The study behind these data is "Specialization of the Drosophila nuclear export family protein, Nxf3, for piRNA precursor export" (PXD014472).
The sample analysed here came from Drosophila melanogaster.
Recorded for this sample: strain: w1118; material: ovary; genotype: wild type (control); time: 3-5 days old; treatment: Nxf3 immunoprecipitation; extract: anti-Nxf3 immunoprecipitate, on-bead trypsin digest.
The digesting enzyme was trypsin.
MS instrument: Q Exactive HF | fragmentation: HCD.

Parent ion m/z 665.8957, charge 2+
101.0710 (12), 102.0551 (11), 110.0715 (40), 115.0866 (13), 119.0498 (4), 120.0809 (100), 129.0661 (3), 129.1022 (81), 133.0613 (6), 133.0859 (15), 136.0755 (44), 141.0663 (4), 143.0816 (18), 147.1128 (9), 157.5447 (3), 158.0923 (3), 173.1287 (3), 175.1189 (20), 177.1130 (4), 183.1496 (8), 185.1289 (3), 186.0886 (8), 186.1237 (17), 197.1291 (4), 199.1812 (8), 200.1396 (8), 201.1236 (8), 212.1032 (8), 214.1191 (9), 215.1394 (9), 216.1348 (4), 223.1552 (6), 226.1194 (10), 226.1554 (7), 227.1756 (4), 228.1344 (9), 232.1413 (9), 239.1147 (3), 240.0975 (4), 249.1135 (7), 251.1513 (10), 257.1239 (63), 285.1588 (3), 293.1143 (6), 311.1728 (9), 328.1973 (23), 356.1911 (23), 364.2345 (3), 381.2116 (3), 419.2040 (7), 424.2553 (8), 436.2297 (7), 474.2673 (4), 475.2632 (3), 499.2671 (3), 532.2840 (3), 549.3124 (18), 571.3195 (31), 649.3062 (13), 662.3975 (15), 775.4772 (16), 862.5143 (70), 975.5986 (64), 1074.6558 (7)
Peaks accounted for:
115.0866 a2
120.0809 immonium F
143.0816 b2
158.0923 y1-NH3
173.1287 int IS-CO
175.1189 y1
186.0886 int AN
186.1237 int NV-CO
199.1812 int LL-CO
200.1396 int LN-CO
201.1236 int IS
214.1191 int NV
227.1756 int LL
228.1344 int LN
239.1147 b3-H2O
240.0975 b3-NH3
257.1239 b3
328.1973 a4
356.1911 b4
419.2040 y3-NH3
436.2297 y3
532.2840 y4-NH3
549.3124 y4
662.3975 y5
775.4772 y6
862.5143 y7
975.5986 y8
1074.6558 y9
ID: AANVISLLLNFR
Assignment confidence: almost certain, 99%
PTMs: none
Elemental formula: C61H103N17O16
Precursor mass error: -0.0 ppm
Backbone bonds with an ion: 9 of 11
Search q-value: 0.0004
Observed mass: 1329.777 Da
Residues the ladder does not order: N10-F11